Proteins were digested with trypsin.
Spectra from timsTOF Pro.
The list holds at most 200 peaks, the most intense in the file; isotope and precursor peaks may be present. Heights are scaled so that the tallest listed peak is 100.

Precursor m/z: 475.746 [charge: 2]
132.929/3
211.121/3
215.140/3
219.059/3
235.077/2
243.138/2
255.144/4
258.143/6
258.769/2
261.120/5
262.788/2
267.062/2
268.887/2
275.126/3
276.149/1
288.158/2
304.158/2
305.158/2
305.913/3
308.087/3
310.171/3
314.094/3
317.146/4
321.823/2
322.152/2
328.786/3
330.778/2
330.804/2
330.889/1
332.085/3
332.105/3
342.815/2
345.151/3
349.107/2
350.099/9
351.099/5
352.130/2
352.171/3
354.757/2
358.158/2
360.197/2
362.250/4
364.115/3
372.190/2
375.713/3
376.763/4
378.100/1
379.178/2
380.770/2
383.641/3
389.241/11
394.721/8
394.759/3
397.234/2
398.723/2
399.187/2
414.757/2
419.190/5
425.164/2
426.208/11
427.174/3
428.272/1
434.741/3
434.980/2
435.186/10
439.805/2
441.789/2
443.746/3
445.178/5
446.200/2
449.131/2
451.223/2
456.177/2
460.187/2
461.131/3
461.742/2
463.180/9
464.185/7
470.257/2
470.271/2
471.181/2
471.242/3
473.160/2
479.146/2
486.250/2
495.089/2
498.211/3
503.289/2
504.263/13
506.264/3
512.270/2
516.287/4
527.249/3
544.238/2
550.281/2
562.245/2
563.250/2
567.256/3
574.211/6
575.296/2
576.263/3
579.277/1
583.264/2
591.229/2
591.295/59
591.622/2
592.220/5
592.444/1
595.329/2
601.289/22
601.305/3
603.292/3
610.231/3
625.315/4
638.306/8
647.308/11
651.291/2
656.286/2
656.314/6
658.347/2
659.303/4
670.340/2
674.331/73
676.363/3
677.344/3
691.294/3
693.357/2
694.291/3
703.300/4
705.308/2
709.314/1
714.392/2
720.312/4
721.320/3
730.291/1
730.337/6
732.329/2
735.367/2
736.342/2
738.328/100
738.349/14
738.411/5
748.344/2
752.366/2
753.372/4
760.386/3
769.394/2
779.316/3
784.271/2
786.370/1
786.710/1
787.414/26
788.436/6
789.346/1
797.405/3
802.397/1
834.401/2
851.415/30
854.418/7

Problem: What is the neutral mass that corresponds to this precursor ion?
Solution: Taking the proton mass 1.00728 off the m/z and then multiplying by 2 gives 949.477 Da.

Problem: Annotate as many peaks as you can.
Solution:
- 258.14: y2-H2O
- 276.15: y2
- 350.10: int M[Oxidation]SD
- 358.16: int DIE
- 360.20: b3
- 389.24: y3
- 426.21: y7^2
- 443.75: precursor-CH4SO^2
- 463.18: int LM[Oxidation]SD
- 486.25: y4-H2O
- 504.26: y4
- 544.24: b5-H2O
- 562.25: b5
- 591.30: y5
- 674.33: y6-CH4SO
- 720.31: y6-H2O
- 721.32: y6-H2O M+1
- 738.33: y6
- 786.37: b7-H2O
- 787.41: y7-CH4SO
- 851.42: y7

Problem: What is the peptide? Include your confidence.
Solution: VLM[Oxidation]SDIEK - secure

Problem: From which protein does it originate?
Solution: Malic enzyme (ME1, B8Y898), residues 89 to 96.

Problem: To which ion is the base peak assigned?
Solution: The peak at m/z 738.328 is y6: the last 6 residues (MSDIEK), charge 1+.